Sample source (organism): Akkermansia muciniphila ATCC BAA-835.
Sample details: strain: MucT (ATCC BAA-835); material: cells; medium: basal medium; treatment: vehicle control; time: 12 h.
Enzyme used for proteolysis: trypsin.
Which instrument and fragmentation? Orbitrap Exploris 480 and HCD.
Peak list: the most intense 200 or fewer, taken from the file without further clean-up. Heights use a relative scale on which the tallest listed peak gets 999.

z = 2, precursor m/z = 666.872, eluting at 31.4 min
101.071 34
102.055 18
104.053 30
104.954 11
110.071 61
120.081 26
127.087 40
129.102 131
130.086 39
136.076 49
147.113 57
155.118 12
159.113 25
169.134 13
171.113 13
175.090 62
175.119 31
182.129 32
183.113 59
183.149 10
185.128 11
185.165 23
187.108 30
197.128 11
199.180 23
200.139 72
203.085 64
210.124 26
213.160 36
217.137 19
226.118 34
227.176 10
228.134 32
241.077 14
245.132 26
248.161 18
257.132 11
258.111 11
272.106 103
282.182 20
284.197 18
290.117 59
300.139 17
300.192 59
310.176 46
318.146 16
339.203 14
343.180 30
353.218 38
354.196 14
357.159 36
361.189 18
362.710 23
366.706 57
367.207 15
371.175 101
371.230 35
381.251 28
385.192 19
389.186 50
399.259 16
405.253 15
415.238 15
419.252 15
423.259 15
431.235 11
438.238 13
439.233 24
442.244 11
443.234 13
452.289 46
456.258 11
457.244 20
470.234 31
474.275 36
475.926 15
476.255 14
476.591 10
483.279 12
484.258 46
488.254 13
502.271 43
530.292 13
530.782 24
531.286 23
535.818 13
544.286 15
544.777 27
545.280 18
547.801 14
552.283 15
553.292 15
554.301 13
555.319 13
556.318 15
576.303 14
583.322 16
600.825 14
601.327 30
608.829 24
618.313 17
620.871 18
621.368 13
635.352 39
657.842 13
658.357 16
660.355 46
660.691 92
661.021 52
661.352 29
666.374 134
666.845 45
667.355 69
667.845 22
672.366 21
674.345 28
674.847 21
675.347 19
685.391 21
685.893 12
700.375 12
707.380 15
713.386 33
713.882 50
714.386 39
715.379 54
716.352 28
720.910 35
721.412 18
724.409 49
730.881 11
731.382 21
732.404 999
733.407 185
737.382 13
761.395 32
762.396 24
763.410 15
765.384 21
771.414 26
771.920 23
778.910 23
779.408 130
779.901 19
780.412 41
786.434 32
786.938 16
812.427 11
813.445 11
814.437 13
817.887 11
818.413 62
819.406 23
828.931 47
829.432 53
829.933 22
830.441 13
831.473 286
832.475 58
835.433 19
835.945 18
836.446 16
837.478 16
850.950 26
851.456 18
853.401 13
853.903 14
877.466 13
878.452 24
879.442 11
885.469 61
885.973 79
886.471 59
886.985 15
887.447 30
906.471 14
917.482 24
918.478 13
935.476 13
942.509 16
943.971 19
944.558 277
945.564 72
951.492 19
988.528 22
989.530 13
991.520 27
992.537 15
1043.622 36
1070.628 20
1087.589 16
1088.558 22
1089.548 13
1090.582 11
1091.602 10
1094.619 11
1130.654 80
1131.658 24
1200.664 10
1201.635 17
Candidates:
1. AMSVLVPPVYTR	firm, 99%
Theoretical neutral mass: 1331.7271 Da
Bonds covered: 8 of 11
Measured neutral mass: 1331.729 Da
Order taken from the database: A1-M2, P8-V9, Y10-T11
Peak annotations:
y6 732.404
y7 831.473
y8 944.558
y6 13C 733.407
b3-H2O 272.106
b4-H2O 371.175
y10 1130.654
y8 13C 945.564
b2 203.085
a2 175.090
b3 290.117
int(SVL) 300.192
y7 13C 832.475
y6 2+ 366.706
y6-NH3 715.379
b4 389.186
immonium Y 136.076
b5-H2O 484.258
b5 502.271
y5 635.352
int(VL) 213.160
a5 474.275
y9 1043.622
y1 175.119
int(SV) 187.108
immonium M 104.053
int(SV-CO) 159.113
y10 13C 1131.658
y3 439.233
int(VL-CO) 185.165
int(PPVY) 457.244
int(SVL-H2O) 282.182
a4 361.189
int(MSV-H2O) 300.139
precursor-NH3 2+ 658.357
b6-H2O 583.322
int(SVLV) 399.259
int(MSV) 318.146
y6 2+ 13C 367.207
int(VP-CO) 169.134
int(MSVL) 431.235
int(VP) 197.128